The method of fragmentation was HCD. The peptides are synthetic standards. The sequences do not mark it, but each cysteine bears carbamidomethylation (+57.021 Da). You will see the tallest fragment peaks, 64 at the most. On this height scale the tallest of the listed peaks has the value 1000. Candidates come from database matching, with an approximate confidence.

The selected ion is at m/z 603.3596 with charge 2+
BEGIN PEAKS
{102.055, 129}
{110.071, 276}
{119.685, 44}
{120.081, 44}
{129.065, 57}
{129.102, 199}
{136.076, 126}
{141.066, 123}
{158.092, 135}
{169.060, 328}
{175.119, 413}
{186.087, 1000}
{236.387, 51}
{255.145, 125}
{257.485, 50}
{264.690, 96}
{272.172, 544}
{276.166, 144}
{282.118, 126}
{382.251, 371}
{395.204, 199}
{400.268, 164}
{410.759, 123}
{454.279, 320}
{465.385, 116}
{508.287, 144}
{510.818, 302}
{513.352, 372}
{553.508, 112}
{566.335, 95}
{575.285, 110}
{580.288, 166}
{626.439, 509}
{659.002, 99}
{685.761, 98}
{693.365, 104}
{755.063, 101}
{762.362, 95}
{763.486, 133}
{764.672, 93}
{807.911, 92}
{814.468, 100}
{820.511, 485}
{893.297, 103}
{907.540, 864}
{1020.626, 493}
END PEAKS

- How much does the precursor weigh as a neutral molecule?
  That works out to 1204.705 Da: (m/z − 1.00728) × 2.

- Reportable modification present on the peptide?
  No, nothing to report.

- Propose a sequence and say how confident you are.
  GQLSGHLLKPR (confidence 99%)

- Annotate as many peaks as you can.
  * 175.119 = y1 +R
* 272.172 = y2 +P
* 400.268 = y3 +K
* 513.352 = y4 +L
* 626.439 = y5 +L
* 763.486 = y6 +H
* 382.251 = y6++
* 820.511 = y7 +G
* 410.759 = y7++
* 907.540 = y8 +S
* 454.279 = y8++
* 1020.626 = y9 +L
* 510.818 = y9++
* 186.087 = b2 +GQ
* 580.288 = b6
* 693.365 = b7 +L
* 255.145 = y2-NH3
* 566.335 = y10-NH3++
* 169.060 = b2-NH3
* 158.092 = a2
* 282.118 = int. SGH
* 395.204 = int. LSGH
* 110.071 = imm. H

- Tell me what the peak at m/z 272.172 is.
  The ion observed at m/z 272.172 is y2. It represents the last 2 residues (PR), charge 1+.